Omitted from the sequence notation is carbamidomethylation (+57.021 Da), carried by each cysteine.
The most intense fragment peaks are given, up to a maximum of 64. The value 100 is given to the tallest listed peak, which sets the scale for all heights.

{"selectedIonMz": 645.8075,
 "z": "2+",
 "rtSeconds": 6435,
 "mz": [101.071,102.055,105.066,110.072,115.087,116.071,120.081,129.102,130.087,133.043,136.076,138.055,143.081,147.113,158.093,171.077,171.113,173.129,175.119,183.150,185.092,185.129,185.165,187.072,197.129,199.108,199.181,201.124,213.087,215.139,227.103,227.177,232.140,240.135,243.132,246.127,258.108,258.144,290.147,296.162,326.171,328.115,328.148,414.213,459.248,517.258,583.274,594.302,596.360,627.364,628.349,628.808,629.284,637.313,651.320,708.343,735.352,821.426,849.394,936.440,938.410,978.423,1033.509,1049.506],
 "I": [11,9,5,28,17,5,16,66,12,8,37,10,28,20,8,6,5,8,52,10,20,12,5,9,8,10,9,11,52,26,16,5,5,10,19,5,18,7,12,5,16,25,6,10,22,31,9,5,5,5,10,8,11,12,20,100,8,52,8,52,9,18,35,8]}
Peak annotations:
- y1, 175.12
- y2, 232.14
- y5, 594.30
- y6, 651.32
- y7, 708.34
- y8, 821.43
- y10, 1033.51
- y10++, 517.26
- b2, 143.08
- b3, 258.11
- b6, 583.27
- y1-NH3, 158.09
- a2, 115.09
- int. LG, 171.11
- int. DP-CO, 185.09
- int. AD, 187.07
- int. DP, 213.09
- int. PDL, 326.17
- int. DPD, 328.12
- immonium Q, 101.07
- immonium F, 120.08
Best match: AADPDLGGSQFGR, secure
Modified residues: none
Mass error: +0.3 ppm
Bond coverage: 8 of 12
Protein's organism: Homo sapiens
Neutral mass: 1289.600 Da
Order not shown by the fragments: P4-D5, S9-F11

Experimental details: The analysed material came from Homo sapiens. Conditions of this sample: material: ejaculated spermatozoa. Protease: trypsin. Ion dissociation was performed by HCD.